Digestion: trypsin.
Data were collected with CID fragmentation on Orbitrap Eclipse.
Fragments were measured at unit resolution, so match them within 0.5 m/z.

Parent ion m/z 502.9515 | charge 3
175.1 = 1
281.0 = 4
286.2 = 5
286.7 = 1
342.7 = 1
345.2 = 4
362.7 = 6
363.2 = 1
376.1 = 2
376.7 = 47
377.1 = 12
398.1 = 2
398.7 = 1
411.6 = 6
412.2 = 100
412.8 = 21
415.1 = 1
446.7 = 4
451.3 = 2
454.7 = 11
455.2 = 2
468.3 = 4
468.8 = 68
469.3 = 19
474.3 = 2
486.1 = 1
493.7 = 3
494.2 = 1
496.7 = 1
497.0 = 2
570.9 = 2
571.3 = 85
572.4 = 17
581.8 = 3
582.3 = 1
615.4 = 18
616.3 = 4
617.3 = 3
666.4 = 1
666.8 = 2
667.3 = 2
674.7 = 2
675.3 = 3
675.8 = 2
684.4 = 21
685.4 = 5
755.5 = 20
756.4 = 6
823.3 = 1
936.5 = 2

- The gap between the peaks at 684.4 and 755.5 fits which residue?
  Observed difference: 71.1. Matching residue: alanine (A). Residue mass: 71.0.

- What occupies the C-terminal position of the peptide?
  Arginine (R)

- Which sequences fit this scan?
    (tmtpro)-YFHALPEAVR (0.99)

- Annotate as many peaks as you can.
  y3 +AVR at 345.2, y5 +PE at 571.3, y5++ at 286.2, y6 +L at 684.4, y7 +A at 755.5, y8++ +H at 446.7, b1 +(tmtpro)-Y at 468.3, b2 +F at 615.4, b3++ +H at 376.7, b4++ +A at 412.2, b5 +L at 936.5, b5++ at 468.8, b7++ +PE at 581.8, y5 isotope at 572.4, b2 isotope at 616.3, y6 isotope at 685.4, y7 isotope at 756.4

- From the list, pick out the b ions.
  b1, b2, b3, b4, b5 and b7.

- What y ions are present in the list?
  y3, y5, y6, y7 and y8.

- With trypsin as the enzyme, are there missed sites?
  No missed cleavages.

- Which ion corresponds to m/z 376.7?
  The ion at m/z 376.7 is b3++, corresponding to the first 3 residues (YFH), charge 2+.